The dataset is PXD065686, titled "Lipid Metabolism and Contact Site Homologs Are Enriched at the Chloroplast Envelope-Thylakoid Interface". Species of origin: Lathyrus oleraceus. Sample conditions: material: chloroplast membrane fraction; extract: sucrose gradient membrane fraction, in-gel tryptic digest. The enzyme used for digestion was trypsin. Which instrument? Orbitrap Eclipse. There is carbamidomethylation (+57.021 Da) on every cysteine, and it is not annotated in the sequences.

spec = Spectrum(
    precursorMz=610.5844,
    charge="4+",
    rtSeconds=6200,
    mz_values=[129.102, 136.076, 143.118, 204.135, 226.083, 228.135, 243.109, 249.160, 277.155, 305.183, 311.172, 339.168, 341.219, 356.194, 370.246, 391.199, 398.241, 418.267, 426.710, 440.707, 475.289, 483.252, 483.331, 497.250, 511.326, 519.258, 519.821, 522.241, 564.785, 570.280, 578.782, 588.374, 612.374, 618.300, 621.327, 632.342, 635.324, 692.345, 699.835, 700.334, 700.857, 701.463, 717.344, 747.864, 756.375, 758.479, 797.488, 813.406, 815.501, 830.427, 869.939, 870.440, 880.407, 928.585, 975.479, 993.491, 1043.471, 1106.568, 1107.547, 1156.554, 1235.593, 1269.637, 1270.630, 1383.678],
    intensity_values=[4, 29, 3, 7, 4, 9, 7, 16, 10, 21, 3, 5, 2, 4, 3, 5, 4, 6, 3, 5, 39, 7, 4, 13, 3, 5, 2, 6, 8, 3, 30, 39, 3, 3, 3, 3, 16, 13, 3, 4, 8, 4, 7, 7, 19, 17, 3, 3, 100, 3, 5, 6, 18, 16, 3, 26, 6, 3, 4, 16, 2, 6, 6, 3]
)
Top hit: KKDDTEYIYLNQLGGILGLTGK (firm)
Precursor error: +1.1 ppm | Backbone bonds with an ion: 16 of 21 | Measured neutral mass: 2438.308 Da | Order taken from the database: D3-E6, G21-K22
Ion assignments: 204.135 is y2 | 305.183 is y3 | 418.267 is y4 | 475.289 is y5 | 588.374 is y6 | 701.463 is y7 | 758.479 is y8 | 815.501 is y9 | 928.585 is y10 | 129.102 is b2++ | 717.344 is b6 | 880.407 is b7 | 440.707 is b7++ | 993.491 is b8 | 497.250 is b8++ | 1156.554 is b9 | 578.782 is b9++ | 1269.637 is b10 | 635.324 is b10++ | 1383.678 is b11 | 692.345 is b11++ | 756.375 is b12++ | 869.939 is b15++ | 797.488 is y9-H2O | 519.821 is y11-H2O++ | 975.479 is b8-H2O | 747.864 is b12-NH3++ | 228.135 is int. LN | 243.109 is int. NQ | 249.160 is int. YI-CO | 277.155 is int. YI | 341.219 is int. LGGI | 356.194 is int. LNQ | 391.199 is int. YLN | 519.258 is int. YLNQ | 136.076 is immonium Y | 870.440 is b15++ iso1 | 1270.630 is b10 iso1